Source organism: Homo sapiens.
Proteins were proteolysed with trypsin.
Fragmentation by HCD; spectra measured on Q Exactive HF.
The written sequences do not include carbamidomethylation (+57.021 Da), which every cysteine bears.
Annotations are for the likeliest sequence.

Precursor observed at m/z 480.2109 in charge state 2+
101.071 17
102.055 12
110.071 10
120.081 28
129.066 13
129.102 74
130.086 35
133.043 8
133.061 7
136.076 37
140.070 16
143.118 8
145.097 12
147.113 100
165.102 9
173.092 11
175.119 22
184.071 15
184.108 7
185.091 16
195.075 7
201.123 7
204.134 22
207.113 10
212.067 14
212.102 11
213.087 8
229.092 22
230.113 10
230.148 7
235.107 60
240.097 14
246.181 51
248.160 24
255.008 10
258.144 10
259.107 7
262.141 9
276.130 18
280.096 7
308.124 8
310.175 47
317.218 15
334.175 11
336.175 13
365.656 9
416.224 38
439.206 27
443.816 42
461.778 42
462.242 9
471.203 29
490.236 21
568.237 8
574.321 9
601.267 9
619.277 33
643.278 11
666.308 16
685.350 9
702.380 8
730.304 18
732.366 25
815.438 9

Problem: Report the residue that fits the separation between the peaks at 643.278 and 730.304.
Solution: A residue mass of 87.032, that of serine (S), matches the observed gap of 87.026.

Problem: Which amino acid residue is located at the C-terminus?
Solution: Lysine (K)

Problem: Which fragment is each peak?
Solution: 147.11 y1 | 310.18 y2 | 643.28 y5 | 730.30 y6 | 365.66 y6++ | 230.11 b2 | 129.10 y1-H2O | 130.09 y1-NH3 | 568.24 y4-H2O | 666.31 y6-CH4SO | 212.10 b2-H2O | 213.09 b2-NH3 | 101.07 a1 | 471.20 precursor-H2O++ | 102.06 immonium E | 136.08 immonium Y

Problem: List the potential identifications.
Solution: QTSGM[+15.9949]EYK, 0.99